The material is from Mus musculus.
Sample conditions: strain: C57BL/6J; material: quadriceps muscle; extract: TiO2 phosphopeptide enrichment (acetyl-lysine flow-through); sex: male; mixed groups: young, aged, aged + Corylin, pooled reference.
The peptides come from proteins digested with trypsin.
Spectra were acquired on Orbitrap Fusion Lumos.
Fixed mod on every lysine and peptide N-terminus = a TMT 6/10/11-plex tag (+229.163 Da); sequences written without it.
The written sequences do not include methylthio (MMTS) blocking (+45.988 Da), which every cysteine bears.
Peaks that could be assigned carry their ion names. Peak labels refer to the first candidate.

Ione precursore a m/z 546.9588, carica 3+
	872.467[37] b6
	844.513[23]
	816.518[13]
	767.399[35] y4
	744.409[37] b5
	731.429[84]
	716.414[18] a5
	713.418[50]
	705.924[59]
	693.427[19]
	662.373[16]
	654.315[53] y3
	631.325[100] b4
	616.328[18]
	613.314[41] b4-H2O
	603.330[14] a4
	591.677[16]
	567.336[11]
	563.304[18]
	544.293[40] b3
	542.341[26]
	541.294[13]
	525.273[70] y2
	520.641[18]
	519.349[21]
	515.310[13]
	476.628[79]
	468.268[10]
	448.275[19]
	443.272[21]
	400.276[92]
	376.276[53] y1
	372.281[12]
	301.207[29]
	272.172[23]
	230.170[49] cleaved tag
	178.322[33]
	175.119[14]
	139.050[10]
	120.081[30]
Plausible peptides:
#1 QGESIQLECK - 99%
Elemental formula: C63[13C]8H121N15[15N]2O22S2
Theoretical neutral mass: 1637.8523 Da
Precursor error: +1.4 ppm
Bond coverage: 7 of 9
Precursor neutral mass: 1637.855 Da
Order not shown by the fragments: Q1-E3